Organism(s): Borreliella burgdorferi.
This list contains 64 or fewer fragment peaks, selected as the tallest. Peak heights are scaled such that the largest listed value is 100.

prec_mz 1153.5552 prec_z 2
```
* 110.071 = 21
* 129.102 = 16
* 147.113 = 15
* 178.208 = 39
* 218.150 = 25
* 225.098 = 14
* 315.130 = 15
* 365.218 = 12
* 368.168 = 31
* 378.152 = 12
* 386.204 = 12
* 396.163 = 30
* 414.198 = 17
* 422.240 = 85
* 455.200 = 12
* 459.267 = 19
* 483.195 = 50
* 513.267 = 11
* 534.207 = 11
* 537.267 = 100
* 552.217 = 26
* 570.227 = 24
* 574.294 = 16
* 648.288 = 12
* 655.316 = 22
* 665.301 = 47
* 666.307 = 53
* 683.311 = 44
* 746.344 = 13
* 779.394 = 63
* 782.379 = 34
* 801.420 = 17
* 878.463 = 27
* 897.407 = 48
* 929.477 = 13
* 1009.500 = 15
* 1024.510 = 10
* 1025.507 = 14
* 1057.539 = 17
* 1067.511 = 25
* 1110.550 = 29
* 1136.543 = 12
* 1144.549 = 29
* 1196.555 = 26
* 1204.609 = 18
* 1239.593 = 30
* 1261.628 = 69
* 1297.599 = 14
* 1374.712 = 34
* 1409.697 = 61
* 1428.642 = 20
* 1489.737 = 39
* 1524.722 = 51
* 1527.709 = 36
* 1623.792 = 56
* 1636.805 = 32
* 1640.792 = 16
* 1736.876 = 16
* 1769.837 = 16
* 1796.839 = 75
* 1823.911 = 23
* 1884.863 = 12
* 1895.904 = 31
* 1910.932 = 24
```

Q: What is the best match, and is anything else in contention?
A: GNSHSSIVDGLETMVLEN[+0.9840]GFAK, 0.99

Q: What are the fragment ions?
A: 110.071 (imm(H)), 129.102 (y1-H2O), 147.113 (y1), 218.150 (y2), 225.098 (internal SH), 365.218 (y3), 368.168 (a4), 378.152 (b4-H2O), 396.163 (b4), 422.240 (y4), 455.200 (a5), 483.195 (b5), 537.267 (y5), 552.217 (b6-H2O), 570.227 (b6), 655.316 (a7), 665.301 (b7-H2O), 666.307 (y6), 683.311 (b7), 779.394 (y7), 782.379 (b8), 878.463 (y8), 897.407 (b9), 1009.500 (y9), 1024.510 (y19++), 1067.511 (b11), 1110.550 (y10), 1144.549 (prec-H2O++), 1196.555 (b12), 1239.593 (y11), 1297.599 (b13), 1409.697 (y13), 1428.642 (b14), 1524.722 (y14), 1527.709 (b15), 1623.792 (y15), 1640.792 (b16), 1736.876 (y16), 1769.837 (b17), 1823.911 (y17), 1884.863 (b18), 1910.932 (y18)

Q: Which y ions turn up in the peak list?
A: y1, y2, y3, y4, y5, y6, y7, y8, y9, y10, y11, y13, y14, y15, y16, y17, y18 and y19.